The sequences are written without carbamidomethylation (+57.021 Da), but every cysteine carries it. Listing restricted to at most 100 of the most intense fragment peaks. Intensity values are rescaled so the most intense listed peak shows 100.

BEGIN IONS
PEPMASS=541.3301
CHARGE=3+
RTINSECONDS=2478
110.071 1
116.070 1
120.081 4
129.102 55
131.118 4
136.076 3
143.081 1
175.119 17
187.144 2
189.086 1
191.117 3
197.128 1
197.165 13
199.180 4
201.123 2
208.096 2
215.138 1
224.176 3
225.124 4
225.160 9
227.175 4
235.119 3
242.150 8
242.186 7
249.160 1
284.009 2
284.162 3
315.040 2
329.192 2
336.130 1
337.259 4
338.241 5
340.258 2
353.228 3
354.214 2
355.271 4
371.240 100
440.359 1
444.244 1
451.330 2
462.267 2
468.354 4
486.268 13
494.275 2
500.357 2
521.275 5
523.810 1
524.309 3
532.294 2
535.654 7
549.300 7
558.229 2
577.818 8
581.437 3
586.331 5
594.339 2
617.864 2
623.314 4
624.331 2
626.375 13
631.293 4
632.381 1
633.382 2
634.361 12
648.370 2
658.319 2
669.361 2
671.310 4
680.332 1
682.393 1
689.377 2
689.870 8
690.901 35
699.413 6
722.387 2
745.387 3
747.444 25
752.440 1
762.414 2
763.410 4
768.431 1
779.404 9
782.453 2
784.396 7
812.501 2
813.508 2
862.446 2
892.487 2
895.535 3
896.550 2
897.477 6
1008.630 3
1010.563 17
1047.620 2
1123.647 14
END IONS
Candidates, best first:
1. KLLLLLNRGDDPVR [0.99]
Elemental formula: C72H128N22O20
Theoretical neutral mass: 1620.9675 Da
Error: +0.6 ppm
Bond coverage: 9 of 13
Measured neutral mass: 1620.968 Da
Residues whose order the peaks leave open: L6-R8, G9-D10, P12-V13
Identified fragments: [(175.12, "y1 +R"), (371.24, "y3 +PV"), (486.27, "y4 +D"), (658.32, "y6 +GD"), (521.28, "y9^2 +LNR"), (577.82, "y10^2 +L"), (634.36, "y11^2 +L"), (690.90, "y12^2 +L"), (747.44, "y13^2 +L"), (242.19, "b2 +KL"), (355.27, "b3 +L"), (468.35, "b4 +L"), (581.44, "b5 +L"), (626.38, "b11^2"), (353.23, "y3-18"), (354.21, "y3-17"), (682.39, "y12-17^2"), (224.18, "b2-18"), (225.16, "b2-17"), (337.26, "b3-18"), (338.24, "b3-17"), (451.33, "b4-17"), (617.86, "b11-17^2"), (440.36, "a4"), (535.65, "parent-17^3"), (197.13, "PV internal"), (199.18, "LL-28 internal"), (227.18, "LL internal"), (340.26, "LLL internal")]

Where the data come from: Sample organism: Homo sapiens. Fragmented by HCD.